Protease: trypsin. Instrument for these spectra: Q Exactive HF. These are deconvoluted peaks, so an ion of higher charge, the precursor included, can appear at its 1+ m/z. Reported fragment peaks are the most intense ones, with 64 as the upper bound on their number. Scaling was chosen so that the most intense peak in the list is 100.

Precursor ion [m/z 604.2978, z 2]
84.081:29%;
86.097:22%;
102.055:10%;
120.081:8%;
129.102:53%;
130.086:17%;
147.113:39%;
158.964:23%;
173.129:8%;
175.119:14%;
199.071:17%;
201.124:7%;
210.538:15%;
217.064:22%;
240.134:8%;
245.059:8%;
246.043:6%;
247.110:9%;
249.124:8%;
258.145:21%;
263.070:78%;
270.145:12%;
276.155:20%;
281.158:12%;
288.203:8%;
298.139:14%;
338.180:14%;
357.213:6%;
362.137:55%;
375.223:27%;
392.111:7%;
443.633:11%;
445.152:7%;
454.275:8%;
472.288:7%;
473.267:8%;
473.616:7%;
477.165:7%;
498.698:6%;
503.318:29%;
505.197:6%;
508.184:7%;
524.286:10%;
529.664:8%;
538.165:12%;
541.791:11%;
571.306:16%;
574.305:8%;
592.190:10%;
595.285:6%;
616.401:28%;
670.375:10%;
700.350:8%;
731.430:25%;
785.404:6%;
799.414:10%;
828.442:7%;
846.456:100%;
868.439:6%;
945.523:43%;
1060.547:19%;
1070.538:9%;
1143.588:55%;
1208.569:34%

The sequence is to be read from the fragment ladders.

For precursor m/z 604.2978 and charge 2+: neutral mass 1206.581 Da.

With water plus a proton (19.018) as the starting point, the y ladder from the C-terminus reads:
y1 147.113: +128.095 = K
y2 276.155: +129.042 = E
y3 375.223: +99.068 = V
y4 503.318: +128.095 = K
y5 616.401: +113.083 = L/I
y6 731.430: +115.029 = D
y7 846.456: +115.026 = D
y8 945.523: +99.067 = V
y9 1060.547: +115.024 = D
The last y ion falls 147.04 short of MH+, which corresponds to M(+15.99)

b fragments, read from the N-terminus, starting with one proton (1.007):
b2 263.070: +262.063 = perhaps D + M(+15.99), or M + M (order unknown)
b3 362.137: +99.067 = V
b4 477.165: +115.028 = D
b5 592.190: +115.025 = D

Answer: the peptide is M(ox)DVDDIKVEK, with calculated mass 1206.580 Da. Caveat: nothing in these steps tells L from I.

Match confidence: almost certain, 99%
Annotated peaks: 147.113 -> y1, 276.155 -> y2, 375.223 -> y3, 503.318 -> y4, 616.401 -> y5, 731.430 -> y6, 846.456 -> y7, 945.523 -> y8, 473.267 -> y8++, 1060.547 -> y9, 263.070 -> b2, 362.137 -> b3, 477.165 -> b4, 592.190 -> b5, 129.102 -> y1-H2O, 130.086 -> y1-NH3, 258.145 -> y2-H2O, 357.213 -> y3-H2O, 828.442 -> y7-H2O, 199.071 -> b2-CH4SO, 245.059 -> b2-H2O, 298.139 -> b3-CH4SO, 868.439 -> b8-CH4SO, 84.081 -> imm(K-NH3), 86.097 -> imm(L/I), 102.055 -> imm(E)